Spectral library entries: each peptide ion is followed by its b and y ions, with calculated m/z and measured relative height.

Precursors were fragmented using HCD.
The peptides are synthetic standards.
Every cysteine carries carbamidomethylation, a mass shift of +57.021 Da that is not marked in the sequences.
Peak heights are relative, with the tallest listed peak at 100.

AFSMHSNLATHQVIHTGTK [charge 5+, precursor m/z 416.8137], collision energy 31
147.1128|73 y1
219.1128|31 b2
248.1605|33 y2
272.1479|12 y5²⁺
305.1819|51 y3
340.8577|17 y9³⁺
374.5403|4 y10³⁺
398.2193|4 y11³⁺
406.2296|100 y4
442.2534|5 y8²⁺
510.7829|63 y9²⁺
513.2575|4 b14³⁺
543.2885|85 y5
548.6252|34 y15³⁺
561.3067|30 y10²⁺
596.8253|29 y11²⁺
621.3161|6 y17³⁺
653.3673|9 y12²⁺
656.3726|41 y6
710.3888|7 y13²⁺
753.9048|18 y14²⁺
755.4410|53 y7
822.4343|7 y15²⁺
883.4996|43 y8
1121.6062|4 y10

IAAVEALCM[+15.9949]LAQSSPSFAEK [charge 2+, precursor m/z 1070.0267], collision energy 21
276.1554|12 y2
347.1925|33 y3
355.2340|14 b4
484.2766|14 b5
555.3137|26 b6
668.3978|27 b7
678.3457|100 y6
765.3777|47 y7
828.4284|19 b8
852.4098|62 y8
942.4475|24 y17²⁺
975.4638|17 b9
980.4683|58 y9
1051.5055|57 y10
1088.5479|35 b10
1159.5850|38 b11
1164.5895|24 y11
1287.6436|67 b12
1311.6249|16 y12
1374.6755|31 b13
1461.7076|30 b14
1471.6555|64 y13
1584.7396|22 y14
1655.7767|26 y15
1784.8193|32 y16
1992.9406|13 b19

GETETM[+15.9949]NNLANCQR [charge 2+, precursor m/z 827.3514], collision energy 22
175.1190|22 y1
187.0713|4 b2
288.1190|7 b3
303.1775|17 y2
417.1616|9 b4
463.2082|45 y3
518.2093|13 b5
568.7504|1 y9²⁺
577.2511|95 y4
619.2742|33 y10²⁺
648.2882|100 y5
665.2447|13 b6
683.7955|20 y11²⁺
734.3194|66 y12²⁺
761.3723|36 y6
779.2876|13 b7
798.8407|1 y13²⁺
875.4152|25 y7
893.3306|15 b8
989.4581|42 y8
1006.4146|32 b9
1077.4517|27 b10
1136.4935|20 y9
1191.4946|16 b11
1237.5413|32 y10
1351.5253|4 b12
1479.5839|5 b13

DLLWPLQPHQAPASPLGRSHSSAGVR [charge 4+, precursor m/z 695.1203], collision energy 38
175.1190|80 y1
229.1183|100 b2
342.2024|28 b3
517.2780|9 y16³⁺
528.2817|9 b4
605.6505|16 y18³⁺
612.3338|8 y12²⁺
638.0014|14 y19³⁺
655.8499|13 y13²⁺
739.8948|60 y15²⁺
750.7332|12 y22³⁺
775.4133|44 y16²⁺
800.4009|11 y8
812.7596|9 y23³⁺
816.4241|9 b23³⁺
839.4426|39 y17²⁺
907.9720|13 y18²⁺
956.4985|100 y19²⁺
956.5021|100 y9
1020.5277|13 y20²⁺

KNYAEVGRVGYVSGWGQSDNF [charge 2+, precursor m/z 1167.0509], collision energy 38
166.0863|28 y1
243.1452|100 b2
280.1292|59 y2
406.2085|37 b3
477.2456|32 b4
606.2882|37 b5
610.2467|17 y5
619.3198|25 b11²⁺
705.3566|35 b6
862.4312|16 b16²⁺
918.4792|70 b8
1017.5476|17 b9
1074.5691|18 b10
1237.6324|36 b11
1480.7543|16 b14

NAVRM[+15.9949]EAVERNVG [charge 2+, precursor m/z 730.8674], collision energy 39
175.1077|12 y2
186.0873|100 b2
285.1557|51 b3
441.2568|25 b4
445.2518|75 y4
574.2944|19 y5
673.3628|25 y6
717.3348|14 b6
744.3999|74 y7
788.3719|12 b7
873.4424|52 y8
887.4404|11 b8

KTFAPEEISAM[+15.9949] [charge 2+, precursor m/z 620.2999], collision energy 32
166.0532|100 y1
230.1499|3 b2
237.0903|39 y2
324.1224|20 y3
377.2183|3 b3
437.2065|4 y4
448.2554|21 b4
502.2584|1 b9²⁺
545.3082|1 b5
566.2490|1 y5
674.3508|7 b6
792.3444|12 y7
803.3934|23 b7
863.3815|2 y8
916.4775|18 b8
1003.5095|14 b9
1074.5466|13 b10